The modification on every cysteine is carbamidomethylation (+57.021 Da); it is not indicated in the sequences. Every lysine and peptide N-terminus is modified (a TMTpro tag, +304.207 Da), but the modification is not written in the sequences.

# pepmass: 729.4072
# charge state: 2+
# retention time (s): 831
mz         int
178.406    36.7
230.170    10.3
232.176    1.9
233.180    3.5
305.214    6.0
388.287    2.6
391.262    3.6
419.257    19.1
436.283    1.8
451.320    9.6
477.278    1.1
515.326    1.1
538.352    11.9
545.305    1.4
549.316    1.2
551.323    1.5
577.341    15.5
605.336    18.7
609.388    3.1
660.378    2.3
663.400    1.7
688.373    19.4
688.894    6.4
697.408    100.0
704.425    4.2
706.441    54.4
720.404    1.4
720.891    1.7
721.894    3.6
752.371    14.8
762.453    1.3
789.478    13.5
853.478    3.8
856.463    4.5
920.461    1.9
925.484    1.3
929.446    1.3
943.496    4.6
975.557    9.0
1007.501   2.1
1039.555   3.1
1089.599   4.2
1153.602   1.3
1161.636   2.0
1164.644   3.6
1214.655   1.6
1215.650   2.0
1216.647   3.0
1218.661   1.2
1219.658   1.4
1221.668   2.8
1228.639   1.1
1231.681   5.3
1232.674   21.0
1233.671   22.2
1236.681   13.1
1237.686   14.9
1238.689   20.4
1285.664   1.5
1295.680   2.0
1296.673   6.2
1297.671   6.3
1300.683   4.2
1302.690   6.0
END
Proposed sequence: NWM(+15.99)PASK (0.99)
Theoretical neutral mass: 1456.7994 Da; Matched intensity: 58%; Bond coverage: 6 of 6; From protein: Homer protein homolog 2 (HOMER2, Q9NSB8); Protein's organism: Homo sapiens
Ions assigned: 697.408 = p-CH4SO++ | 706.441 = y4 | 688.373 = b3-CH4SO | 419.257 = b1 | 605.336 = b2 | 577.341 = a2 | 752.371 = b3 | 789.478 = y5-CH4SO | 538.352 = y2 | 451.320 = y1 | 975.557 = y6-CH4SO | 305.214 = intact tag | 943.496 = b6-CH4SO | 856.463 = b5-CH4SO | 853.478 = y5 | 391.262 = a1 | 609.388 = y3 | 1039.555 = y6 | 1007.501 = b6 | 920.461 = b5 | 720.891 = p-NH3++ | 720.404 = p-H2O++

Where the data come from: The sample material stems from Homo sapiens. Digestion of the proteins employed trypsin. Acquired on Orbitrap Fusion Lumos with HCD.